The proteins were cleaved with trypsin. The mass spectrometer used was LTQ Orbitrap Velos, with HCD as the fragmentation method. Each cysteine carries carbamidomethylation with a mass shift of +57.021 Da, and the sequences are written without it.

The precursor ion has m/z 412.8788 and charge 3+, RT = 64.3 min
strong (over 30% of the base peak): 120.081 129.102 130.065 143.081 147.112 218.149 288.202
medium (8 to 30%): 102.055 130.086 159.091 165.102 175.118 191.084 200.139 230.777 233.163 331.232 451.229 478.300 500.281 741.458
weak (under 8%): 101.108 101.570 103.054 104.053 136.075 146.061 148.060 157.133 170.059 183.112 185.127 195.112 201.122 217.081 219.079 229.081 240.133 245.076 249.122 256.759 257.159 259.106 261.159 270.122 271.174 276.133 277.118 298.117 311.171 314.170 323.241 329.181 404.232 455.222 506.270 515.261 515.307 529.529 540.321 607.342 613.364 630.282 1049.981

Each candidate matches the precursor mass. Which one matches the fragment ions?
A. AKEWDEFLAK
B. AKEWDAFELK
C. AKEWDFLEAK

A (AKEWDEFLAK). Totals of matched b and y ions: 9 for A, 6 for B and 7 for C.

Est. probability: 99%
Peaks accounted for:
101.108	immonium K
102.055	immonium E
120.081	immonium F
129.102	y1-H2O
130.086	y1-NH3
147.112	y1
159.091	immonium W
183.112	b2-NH3
200.139	b2
201.122	y2-NH3
218.149	y2
311.171	b3-H2O
329.181	b3
331.232	y3
478.300	y4
515.261	b4
607.342	y5
630.282	b5